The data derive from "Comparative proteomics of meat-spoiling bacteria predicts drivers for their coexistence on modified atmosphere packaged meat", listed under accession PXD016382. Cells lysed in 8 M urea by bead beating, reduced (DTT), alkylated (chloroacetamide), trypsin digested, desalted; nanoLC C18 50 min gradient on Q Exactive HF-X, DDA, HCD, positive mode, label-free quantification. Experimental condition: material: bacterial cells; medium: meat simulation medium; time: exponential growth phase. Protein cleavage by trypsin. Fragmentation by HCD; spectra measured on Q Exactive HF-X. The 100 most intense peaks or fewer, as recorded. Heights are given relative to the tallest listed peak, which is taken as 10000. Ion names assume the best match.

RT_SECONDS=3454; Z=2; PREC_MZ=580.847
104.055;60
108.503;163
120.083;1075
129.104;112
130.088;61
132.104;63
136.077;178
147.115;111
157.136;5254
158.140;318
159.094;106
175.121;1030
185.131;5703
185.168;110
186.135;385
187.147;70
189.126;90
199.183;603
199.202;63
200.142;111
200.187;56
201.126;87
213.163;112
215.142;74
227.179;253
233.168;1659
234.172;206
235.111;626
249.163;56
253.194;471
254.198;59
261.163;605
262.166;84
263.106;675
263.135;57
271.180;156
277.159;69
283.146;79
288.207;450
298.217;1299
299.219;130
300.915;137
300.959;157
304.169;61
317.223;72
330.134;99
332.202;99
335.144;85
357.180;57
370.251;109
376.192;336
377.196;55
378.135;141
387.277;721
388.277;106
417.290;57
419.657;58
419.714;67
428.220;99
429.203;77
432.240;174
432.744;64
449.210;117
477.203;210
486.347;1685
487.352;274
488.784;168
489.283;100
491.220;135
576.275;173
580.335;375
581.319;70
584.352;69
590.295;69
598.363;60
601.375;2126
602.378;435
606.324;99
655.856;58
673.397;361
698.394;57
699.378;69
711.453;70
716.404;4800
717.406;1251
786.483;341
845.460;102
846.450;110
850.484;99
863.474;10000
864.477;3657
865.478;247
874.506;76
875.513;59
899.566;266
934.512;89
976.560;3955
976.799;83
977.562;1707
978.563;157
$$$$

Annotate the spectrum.
120.083 is immonium F, 157.136 is a(2), 158.140 is a(2) M+1, 175.121 is y(1), 185.131 is b(2), 185.168 is internal-VI-CO, 186.135 is b(2) M+1, 199.183 is internal-LI-CO, 200.187 is internal-LI-CO M+1, 213.163 is internal-VI, 227.179 is internal-LI, 233.168 is internal-IF-CO, 234.172 is internal-IF-CO M+1, 235.111 is internal-FD-CO, 261.163 is internal-IF, 262.166 is internal-IF M+1, 263.106 is internal-FD, 271.180 is y(2)-NH3, 288.207 is y(2), 298.217 is b(3), 299.219 is b(3) M+1, 330.134 is internal-DDV, 370.251 is y(3)-NH3, 376.192 is internal-IFD, 377.196 is internal-IFD M+1, 378.135 is internal-FDD, 387.277 is y(3), 388.277 is y(3) M+1, 429.203 is internal-DDVV, 432.240 is y(7) 2+, 432.744 is y(7) 2+ M+1, 477.203 is internal-FDDV, 486.347 is y(4), 487.352 is y(4) M+1, 488.784 is y(8) 2+, 489.283 is y(8) 2+ M+1, 491.220 is internal-IFDD, 584.352 is y(5)-NH3, 601.375 is y(5), 602.378 is y(5) M+1, 698.394 is y(6)-H2O, 699.378 is y(6)-NH3, 716.404 is y(6), 717.406 is y(6) M+1, 845.460 is y(7)-H2O, 846.450 is y(7)-NH3, 863.474 is y(7), 864.477 is y(7) M+1, 865.478 is y(7) M+2, 976.560 is y(8), 977.562 is y(8) M+1, 978.563 is y(8) M+2

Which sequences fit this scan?
ALIFDDVVIR [near certain, 99%]

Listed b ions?
b2 and b3.

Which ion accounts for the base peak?
Ion: y(7). m/z: 863.474. Corresponds to the last 7 residues (FDDVVIR), charge 1+.

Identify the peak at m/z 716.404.
The ion y(6) gives the peak at m/z 716.404; it corresponds to the last 6 residues (DDVVIR), charge 1+.